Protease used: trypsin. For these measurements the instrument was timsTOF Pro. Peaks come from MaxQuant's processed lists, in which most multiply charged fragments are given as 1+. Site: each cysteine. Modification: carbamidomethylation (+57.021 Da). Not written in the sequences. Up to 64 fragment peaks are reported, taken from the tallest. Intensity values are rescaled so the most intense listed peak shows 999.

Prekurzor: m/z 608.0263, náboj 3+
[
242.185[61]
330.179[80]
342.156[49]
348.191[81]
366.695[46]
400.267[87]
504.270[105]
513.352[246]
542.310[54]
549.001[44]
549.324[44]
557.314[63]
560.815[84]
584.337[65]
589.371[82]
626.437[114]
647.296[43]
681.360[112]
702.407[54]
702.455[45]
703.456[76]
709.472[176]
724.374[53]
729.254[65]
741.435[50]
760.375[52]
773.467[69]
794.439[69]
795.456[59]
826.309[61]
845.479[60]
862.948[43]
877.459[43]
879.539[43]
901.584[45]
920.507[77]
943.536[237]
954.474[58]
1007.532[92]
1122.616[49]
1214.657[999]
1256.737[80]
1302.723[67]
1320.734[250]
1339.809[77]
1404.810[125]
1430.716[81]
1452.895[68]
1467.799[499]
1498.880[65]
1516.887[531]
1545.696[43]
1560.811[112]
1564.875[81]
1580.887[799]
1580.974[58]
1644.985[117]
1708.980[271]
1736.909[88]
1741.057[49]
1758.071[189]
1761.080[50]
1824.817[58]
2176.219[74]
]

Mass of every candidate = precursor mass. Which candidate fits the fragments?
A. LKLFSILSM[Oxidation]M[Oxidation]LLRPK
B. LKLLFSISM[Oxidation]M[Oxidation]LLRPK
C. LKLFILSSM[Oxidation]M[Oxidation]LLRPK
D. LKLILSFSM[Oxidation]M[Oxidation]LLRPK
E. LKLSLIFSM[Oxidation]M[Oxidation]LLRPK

A - LKLFSILSM[Oxidation]M[Oxidation]LLRPK.

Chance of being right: 99%
Marked peaks: y3 400.27, y4 513.35, y5 626.44, y6 773.47, y7 920.51, y8 1007.53, y8^2+ 504.27, y9^2+ 560.82, y11 1320.73, y12 1467.80, y13 1580.89, y14 1708.98, b2 242.19, b5 589.37, b6 702.46, y6-64 709.47, y8-64 943.54, y11-64 1256.74, y11-18 1302.72, y13-64 1516.89, y14-64 1644.99, b12-18 1404.81, internal LFS-18 330.18, internal LFS 348.19